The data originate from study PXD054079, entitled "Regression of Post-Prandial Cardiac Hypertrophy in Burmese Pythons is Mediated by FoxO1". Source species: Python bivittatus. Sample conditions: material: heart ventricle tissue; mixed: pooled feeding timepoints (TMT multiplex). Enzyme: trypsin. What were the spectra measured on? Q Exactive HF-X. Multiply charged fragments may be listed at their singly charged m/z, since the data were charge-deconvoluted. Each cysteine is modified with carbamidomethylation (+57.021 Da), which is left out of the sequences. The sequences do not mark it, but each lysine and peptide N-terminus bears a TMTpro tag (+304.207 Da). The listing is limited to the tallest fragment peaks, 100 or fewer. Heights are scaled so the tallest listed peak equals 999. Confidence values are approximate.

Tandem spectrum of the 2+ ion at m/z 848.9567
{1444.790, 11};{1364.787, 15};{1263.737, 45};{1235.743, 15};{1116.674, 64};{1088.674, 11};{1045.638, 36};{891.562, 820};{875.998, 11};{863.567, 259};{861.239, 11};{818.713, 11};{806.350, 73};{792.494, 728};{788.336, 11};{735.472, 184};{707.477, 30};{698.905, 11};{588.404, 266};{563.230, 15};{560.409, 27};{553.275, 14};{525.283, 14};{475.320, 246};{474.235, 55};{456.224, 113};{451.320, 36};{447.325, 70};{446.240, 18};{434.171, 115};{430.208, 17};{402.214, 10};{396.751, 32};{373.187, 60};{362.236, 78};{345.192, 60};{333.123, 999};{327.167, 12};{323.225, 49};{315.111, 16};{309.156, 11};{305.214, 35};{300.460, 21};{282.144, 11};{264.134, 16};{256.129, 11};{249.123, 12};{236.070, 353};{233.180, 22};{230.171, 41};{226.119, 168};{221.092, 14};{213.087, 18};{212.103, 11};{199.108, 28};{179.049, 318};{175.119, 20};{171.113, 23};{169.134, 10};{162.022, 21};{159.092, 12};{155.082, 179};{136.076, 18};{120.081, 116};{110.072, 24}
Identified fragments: 179.049 (y1+); 236.070 (y2+); 333.123 (y3+); 434.171 (y4+); 806.350 (y8+); 362.236 (b1+); 475.320 (b2+); 588.404 (b3+); 735.472 (b4+); 792.494 (b5+); 891.562 (b6+); 1045.638 (b8+); 1116.674 (b9+); 1263.737 (b10+); 1364.787 (b11+); 315.111 (y3-H2O+); 563.230 (y5-H2O+); 788.336 (y8-H2O+); 447.325 (a2+); 560.409 (a3+); 707.477 (a4+); 863.567 (a6+); 1088.674 (a9+); 1235.743 (a10+); 155.082 (int(PG)); 171.113 (int(TP-CO)); 199.108 (int(TP)); 226.119 (int(PGA)); 249.123 (int(FT)); 256.129 (int(TPG)); 373.187 (int(PGAF)); 474.235 (int(PGAFT)); 120.081 (Imm-F); 305.214 (whole tag)
Candidate sequences:
#1 GILFGVPGAFTPGC	confident, 99%
Mods: only the fixed ones; Precursor mass error: +0.6 ppm; Matched intensity: 89%; Bond coverage: 12 of 13; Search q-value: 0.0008; Protein match: Peroxiredoxin-5 (PRDX5, A0A9F2R2Y3); Residues: 35-48; Taxon: Python bivittatus; Observed mass: 1695.899 Da; Specificity: one end was not made by the enzyme